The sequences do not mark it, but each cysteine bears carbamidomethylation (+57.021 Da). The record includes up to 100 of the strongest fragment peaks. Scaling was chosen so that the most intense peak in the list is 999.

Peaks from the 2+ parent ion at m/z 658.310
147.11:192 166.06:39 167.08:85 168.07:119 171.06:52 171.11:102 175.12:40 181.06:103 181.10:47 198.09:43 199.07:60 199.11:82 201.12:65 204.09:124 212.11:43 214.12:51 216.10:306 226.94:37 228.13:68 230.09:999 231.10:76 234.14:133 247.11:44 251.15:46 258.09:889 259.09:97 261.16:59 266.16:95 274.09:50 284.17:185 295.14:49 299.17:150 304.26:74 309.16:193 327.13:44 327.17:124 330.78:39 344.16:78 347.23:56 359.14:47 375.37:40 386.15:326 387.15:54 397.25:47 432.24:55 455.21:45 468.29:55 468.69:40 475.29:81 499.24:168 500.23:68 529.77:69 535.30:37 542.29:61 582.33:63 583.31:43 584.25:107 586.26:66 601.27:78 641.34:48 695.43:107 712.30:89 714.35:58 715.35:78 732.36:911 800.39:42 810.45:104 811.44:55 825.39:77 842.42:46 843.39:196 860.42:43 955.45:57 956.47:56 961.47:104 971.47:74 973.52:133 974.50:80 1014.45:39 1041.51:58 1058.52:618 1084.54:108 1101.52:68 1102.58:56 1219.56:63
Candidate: PCPTQPCQLSK
Probability: 99%
Calculated mass: 1314.6060 Da; Backbone bonds with an ion: 8 of 10; Source protein: NPC intracellular cholesterol transporter 2 (NPC2, P61916); Residues: 41-51; Protein's organism: Homo sapiens; Observed mass: 1314.605 Da; Termini: one end was not made by the enzyme; Residues whose order the peaks leave open: P1-C2, P6-C7
What each peak is: y(1) (147.11), y(2) (234.14), y(3) (347.23), y(4) (475.29), y(6) (732.36), y(7) (860.42), y(8) (961.47), y(9) (1058.52), y(9)²⁺ (529.77), b(2) (258.09), b(5) (584.25), y(5)-H2O²⁺ (309.16), y(6)-NH3 (715.35), y(7)-H2O (842.42), y(7)-NH3 (843.39), y(9)-NH3 (1041.51), y(10)-NH3²⁺ (601.27), a(2) (230.09), internal PT-CO (171.11), internal PT-H2O (181.10), internal PT (199.11), internal LS (201.12), internal PTQ (327.17), internal CPT (359.14), internal PCQL (499.24)

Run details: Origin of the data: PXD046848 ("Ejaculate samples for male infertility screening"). Sample origin: Homo sapiens. Experimental condition: material: seminal plasma; clinical group: healthy normozoospermic fertile. Proteolysis was carried out with trypsin. Which instrument? Q Exactive HF.